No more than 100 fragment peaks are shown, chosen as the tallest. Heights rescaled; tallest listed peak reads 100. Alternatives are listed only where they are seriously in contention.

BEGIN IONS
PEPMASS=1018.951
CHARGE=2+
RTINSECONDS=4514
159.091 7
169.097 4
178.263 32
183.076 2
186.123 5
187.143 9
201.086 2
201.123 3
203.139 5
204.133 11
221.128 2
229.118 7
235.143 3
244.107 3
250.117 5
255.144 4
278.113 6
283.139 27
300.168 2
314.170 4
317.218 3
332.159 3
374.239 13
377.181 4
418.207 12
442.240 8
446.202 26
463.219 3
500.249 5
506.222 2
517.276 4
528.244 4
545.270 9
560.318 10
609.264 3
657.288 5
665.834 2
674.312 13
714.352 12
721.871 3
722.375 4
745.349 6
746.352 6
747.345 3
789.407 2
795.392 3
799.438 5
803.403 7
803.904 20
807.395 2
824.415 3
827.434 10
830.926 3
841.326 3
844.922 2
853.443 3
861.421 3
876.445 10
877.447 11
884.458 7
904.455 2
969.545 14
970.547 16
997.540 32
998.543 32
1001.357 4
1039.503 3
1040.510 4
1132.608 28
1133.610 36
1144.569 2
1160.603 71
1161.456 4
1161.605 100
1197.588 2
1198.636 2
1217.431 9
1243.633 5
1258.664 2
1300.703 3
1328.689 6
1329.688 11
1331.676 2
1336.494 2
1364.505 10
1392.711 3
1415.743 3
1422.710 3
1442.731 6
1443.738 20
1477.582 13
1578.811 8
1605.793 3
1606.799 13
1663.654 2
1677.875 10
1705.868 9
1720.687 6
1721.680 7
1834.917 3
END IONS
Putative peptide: [Gln->pyro-Glu]-QPTFC[Carbamidomethyl]SHC[Carbamidomethyl]TDFIWGIGK
Confidence: 0.90
Mods: cyclisation to pyroglutamate on the N-terminus, carbamidomethylation on C5 and carbamidomethylation on C8; Theoretical neutral mass: 2035.8921 Da; Share of listed intensity explained: 11%; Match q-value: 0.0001; Stretches of unproven order: Q1-H7, T9-D10, G16-K17
Assignments:
159.09	immonium W
186.12	y2-18
204.13	y2
317.22	y3
374.24	y4
560.32	y5
841.33	b7
1001.36	b8
1217.43	b10
1364.51	b11
1477.58	b12
1663.65	b13
1720.69	b14
1721.68	b14 isotope

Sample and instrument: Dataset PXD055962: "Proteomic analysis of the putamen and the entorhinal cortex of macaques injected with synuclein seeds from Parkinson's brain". Experimental condition: organism: Papio (baboon). Proteins were cut into peptides with trypsin. Instrument: Orbitrap Fusion Lumos; fragmentation: HCD.